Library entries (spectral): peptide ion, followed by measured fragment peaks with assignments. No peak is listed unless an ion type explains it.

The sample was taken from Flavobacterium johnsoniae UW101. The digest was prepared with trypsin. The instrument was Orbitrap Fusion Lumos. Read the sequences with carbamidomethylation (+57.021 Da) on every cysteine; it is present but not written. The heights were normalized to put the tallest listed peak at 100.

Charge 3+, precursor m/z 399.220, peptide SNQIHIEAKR
110.070 100 H immonium
175.118 35 y1
185.055 14 b2-17
202.081 16 b2
223.154 15 int. IH-28
251.149 24 int. IH
303.212 11 y2
374.250 22 y3
377.220 28 y6(2+)
489.282 14 y8-17(2+)
503.290 53 y4
546.301 18 y9-17(2+)
616.374 70 y5
753.435 39 y6
How sure: 99%

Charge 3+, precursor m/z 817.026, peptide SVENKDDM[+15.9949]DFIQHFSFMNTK
159.112 100 a2
173.091 8 y3-17(2+)
187.107 36 b2
235.107 9 int. FS
243.144 7 int. NK
248.160 22 y2
285.134 11 int. HF
344.192 7 y3-18
345.175 10 y3-17
362.202 18 y3
372.186 7 int. ENK
493.243 11 y4
640.310 10 y5
727.343 23 y6
874.411 21 y7
1011.470 18 y8
1050.402 9 b9
1122.504 14 y9-17
How sure: 99%

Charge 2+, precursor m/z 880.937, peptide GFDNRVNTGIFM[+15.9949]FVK
147.112 43 y1
177.101 10 a2
246.180 33 y2
295.109 21 int. FM[+15.9949]
393.248 21 y3
476.285 12 y4-64
528.761 15 b10-18(2+)
590.266 16 b5
803.377 12 b7
848.940 43 parent-64(2+)
904.418 13 b8
961.443 90 b9
1046.535 62 a10
1074.526 100 b10
1193.600 43 a11
1221.588 35 b11
1304.630 43 b12-64
1451.693 18 b13-64
How sure: 99%

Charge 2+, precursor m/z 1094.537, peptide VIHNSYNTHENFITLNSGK
185.164 14 a2
204.133 25 y2
252.108 43 int. HN
291.165 58 y3
332.207 14 b3-18
350.217 100 b3
388.181 23 y4-17
405.207 72 y4
464.259 22 b4
518.291 46 y5
551.290 14 b5
619.338 68 y6
655.297 24 b11(2+)
728.830 30 b12(2+)
732.420 22 y7
826.890 17 b14-18(2+)
879.489 15 y8
911.424 15 b8-18
929.438 14 b8
979.947 13 y17-17(2+)
993.531 22 y9
1122.574 18 y10
1195.545 15 b10
1259.627 19 y11
1309.575 14 b11
1360.673 13 y12
1428.656 13 a12
1456.644 16 b12
How sure: 99%